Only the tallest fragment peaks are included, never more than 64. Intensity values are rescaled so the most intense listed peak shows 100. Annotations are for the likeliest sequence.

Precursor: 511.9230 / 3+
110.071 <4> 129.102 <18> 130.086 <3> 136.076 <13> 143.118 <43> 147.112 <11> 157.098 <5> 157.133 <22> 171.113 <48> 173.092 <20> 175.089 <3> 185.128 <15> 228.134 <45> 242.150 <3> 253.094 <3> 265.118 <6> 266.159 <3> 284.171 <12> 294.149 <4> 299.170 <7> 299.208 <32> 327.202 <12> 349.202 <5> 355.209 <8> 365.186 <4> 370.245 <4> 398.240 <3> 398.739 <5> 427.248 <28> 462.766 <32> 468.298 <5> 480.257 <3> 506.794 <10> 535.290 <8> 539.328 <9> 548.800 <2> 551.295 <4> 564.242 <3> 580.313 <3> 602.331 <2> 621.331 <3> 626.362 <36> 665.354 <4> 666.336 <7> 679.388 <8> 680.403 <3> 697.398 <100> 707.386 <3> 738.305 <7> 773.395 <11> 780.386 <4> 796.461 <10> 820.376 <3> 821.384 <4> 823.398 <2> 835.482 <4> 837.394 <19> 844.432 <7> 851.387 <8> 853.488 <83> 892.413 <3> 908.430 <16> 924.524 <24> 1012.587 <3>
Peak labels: y1-H2O at 129.102; y1-NH3 at 130.086; imm Y at 136.076; y1 at 147.112; a2 at 265.118; y8++ at 506.794; y10++ at 621.331; y8 at 1012.587
ID: YENDPELEQIRK - probable
Modifications: none; Calculated mass: 1532.7471 Da; Mass error: +0.1 ppm; Intensity explained: 8%; Bond coverage: 3 of 11; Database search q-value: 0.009; Order not fixed by the main ion series: Y1-E2, N3-D4, P5-R11
Another precursor seems to contribute: IAGNMGLAM[Oxidation]K [z=2] - b2 at 185.128; b3 at 242.150; y2 at 294.149; y3 at 365.186; y5 at 535.290; y6 at 666.336; y8 at 837.394; y9 at 908.430

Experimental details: Material from Rattus norvegicus was analysed. Recorded for this sample: strain: BXH6 recombinant inbred; material: liver; genotype: Tuft1 nonsense mutant. The protease used was trypsin. Instrument used: Orbitrap Exploris 480. Fragmentation used: HCD.